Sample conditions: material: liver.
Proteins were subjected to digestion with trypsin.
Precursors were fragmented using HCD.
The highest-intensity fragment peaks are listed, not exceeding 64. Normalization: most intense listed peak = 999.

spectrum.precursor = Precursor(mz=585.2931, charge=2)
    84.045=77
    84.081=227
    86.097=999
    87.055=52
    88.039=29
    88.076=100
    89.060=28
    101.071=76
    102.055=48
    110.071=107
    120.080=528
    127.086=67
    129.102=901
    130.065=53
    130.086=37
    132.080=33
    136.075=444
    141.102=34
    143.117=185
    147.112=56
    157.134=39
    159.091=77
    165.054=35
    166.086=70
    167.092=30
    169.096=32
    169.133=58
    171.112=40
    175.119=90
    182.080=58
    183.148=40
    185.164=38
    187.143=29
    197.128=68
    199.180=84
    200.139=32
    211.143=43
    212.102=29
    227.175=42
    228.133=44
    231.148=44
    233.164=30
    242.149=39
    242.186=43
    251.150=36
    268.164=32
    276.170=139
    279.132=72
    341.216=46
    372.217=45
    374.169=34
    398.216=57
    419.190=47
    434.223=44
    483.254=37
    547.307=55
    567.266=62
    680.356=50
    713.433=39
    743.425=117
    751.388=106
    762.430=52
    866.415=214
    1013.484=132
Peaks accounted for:
175.119 → y1
567.266 → y4
680.356 → y5
751.388 → y6
866.415 → y7
1013.484 → y8
419.190 → b3
129.102 → a1
276.170 → a2
86.097 → L/I immonium
87.055 → N immonium
88.039 → D immonium
120.080 → F immonium
Best hit: [Carbamidomethyl]-VFDAIMNFR (moderate, 75%)
Measured neutral mass: 1168.572 Da